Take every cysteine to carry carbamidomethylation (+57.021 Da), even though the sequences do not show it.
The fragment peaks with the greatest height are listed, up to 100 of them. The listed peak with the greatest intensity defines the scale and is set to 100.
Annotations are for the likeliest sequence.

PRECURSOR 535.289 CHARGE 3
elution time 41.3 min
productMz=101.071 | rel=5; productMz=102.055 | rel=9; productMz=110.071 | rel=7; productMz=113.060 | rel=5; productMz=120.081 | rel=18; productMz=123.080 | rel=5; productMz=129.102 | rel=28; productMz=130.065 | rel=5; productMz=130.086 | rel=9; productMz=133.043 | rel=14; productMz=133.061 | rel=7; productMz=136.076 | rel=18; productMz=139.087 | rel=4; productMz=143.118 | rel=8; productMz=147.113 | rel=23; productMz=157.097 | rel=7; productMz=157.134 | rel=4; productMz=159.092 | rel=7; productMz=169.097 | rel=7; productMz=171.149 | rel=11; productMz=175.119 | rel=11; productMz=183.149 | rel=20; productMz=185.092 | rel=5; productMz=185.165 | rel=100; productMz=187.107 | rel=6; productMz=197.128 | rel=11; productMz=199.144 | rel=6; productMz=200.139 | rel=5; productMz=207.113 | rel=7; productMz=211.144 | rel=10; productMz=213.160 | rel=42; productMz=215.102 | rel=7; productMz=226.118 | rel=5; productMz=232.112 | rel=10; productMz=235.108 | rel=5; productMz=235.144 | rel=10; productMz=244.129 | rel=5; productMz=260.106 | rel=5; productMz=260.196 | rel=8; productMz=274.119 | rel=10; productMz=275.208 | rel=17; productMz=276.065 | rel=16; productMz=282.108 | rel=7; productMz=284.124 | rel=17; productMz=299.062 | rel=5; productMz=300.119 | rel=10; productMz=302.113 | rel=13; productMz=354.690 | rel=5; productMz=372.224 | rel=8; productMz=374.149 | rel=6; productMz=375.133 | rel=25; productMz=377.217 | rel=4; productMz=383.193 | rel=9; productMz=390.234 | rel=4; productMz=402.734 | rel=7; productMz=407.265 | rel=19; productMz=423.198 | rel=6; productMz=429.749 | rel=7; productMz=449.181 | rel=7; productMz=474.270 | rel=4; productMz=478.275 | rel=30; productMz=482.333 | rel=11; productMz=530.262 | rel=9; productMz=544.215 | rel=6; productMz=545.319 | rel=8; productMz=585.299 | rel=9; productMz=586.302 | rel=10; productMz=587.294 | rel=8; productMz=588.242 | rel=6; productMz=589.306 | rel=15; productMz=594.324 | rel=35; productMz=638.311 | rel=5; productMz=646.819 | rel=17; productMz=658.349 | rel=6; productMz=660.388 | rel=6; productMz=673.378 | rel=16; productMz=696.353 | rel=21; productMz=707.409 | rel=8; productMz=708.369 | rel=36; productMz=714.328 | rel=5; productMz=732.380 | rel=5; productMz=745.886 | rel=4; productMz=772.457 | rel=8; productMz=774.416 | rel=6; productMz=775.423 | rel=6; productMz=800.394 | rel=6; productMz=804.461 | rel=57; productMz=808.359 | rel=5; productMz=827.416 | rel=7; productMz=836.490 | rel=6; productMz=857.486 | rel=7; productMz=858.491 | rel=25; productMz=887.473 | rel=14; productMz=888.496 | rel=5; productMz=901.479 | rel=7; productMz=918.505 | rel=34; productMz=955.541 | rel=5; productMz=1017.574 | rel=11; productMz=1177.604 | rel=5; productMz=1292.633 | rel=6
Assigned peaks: y1 = 147.113 | y2 = 275.208 | y3 = 390.234 | y5 = 594.324 | y6 = 707.409 | y7 = 804.461 | y7²⁺ = 402.734 | y8 = 918.505 | y9 = 1017.574 | y10 = 1177.604 | y10²⁺ = 589.306 | y11 = 1292.633 | y11²⁺ = 646.819 | y12²⁺ = 696.353 | y13²⁺ = 745.886 | b2 = 213.160 | b7 = 800.394 | y1-H2O = 129.102 | y1-NH3 = 130.086 | y3-H2O = 372.224 | y3-NH3²⁺ = 187.107 | y8-NH3 = 901.479 | y11-NH3²⁺ = 638.311 | a2 = 185.165 | int VV-CO = 171.149 | int PL-CO = 183.149 | int VV = 199.144 | int PL = 211.144 | int VD = 215.102 | int CV-CO = 232.112 | int DK = 244.129 | int CV = 260.106 | int DC = 276.065 | int CVN = 374.149 | int VDC = 375.133 | int PLGFD = 530.262 | imm F = 120.081 | imm C(cam) = 133.043
Top candidate: LVVDCVNPLGFDKK (high)
Explained intensity: 54%; Bond coverage: 12 of 13; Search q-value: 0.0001; Protein's organism: Streptomyces albidoflavus

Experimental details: Digestion enzyme: trypsin. Spectra from Orbitrap Exploris 480, fragmentation method HCD.